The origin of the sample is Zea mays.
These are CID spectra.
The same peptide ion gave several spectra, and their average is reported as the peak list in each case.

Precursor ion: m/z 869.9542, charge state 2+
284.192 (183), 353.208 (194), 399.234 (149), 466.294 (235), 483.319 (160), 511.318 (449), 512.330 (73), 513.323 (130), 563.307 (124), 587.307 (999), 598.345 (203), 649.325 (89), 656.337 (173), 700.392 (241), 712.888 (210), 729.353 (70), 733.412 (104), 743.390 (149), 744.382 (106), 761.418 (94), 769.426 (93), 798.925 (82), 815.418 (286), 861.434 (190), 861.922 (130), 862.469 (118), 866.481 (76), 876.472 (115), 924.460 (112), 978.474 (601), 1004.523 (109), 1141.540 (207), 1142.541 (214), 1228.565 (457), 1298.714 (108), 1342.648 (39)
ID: GILNLSYYDLPSDLR [99%]
Elemental formula: C79H123N19O25
Calculated monoisotopic mass: 1737.8938 Da
Explained intensity: 70%
Cleavages seen: 7 of 14
Explained peaks: 587.307 y5; 978.474 y8; 1228.565 y10; 511.318 b5; 815.418 y7; 700.392 y6; 1142.541 y9+i; 1141.540 y9; 598.345 b6; 861.434 prec-NH3^2; 284.192 b3; 483.319 a5; 743.390 b7-H2O; 861.922 prec-NH3^2+i; 924.460 b8; 744.382 b7-NH3; 733.412 a7; 761.418 b7; 512.330 b5+i